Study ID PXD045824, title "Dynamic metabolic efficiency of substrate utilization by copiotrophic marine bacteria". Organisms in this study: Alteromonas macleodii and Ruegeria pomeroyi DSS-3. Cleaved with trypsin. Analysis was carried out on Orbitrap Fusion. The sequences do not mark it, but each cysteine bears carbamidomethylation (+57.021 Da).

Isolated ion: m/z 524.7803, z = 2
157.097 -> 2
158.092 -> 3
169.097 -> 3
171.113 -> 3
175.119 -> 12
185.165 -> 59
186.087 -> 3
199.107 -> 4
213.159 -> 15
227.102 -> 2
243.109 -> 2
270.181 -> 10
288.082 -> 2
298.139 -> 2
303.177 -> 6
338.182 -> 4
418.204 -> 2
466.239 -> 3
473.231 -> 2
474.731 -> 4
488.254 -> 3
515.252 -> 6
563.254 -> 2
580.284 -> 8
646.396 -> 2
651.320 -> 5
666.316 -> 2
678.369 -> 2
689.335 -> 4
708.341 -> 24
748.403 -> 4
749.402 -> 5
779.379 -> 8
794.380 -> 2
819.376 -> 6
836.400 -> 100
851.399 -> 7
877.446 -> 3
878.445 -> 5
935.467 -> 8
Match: LVGAGANQYR, probability 0.99
Formula: C45H73N15O14; Calculated monoisotopic mass: 1047.5461 Da; From protein: Uncharacterized protein (SPO3114, Q5LNT9); Protein's organism: Ruegeria pomeroyi; Neutral mass: 1047.546 Da; Residues whose order the peaks leave open: none
Assigned peaks:
836.400 y8
185.165 a2
708.341 y6
213.159 b2
175.119 y1
270.181 b3
779.379 y7
935.467 y9
580.284 y4
819.376 y8-NH3
651.320 y5
338.182 y2
466.239 y3
186.087 internal-AN
158.092 y1-NH3
157.097 internal-VG
243.109 internal-NQ
563.254 y4-NH3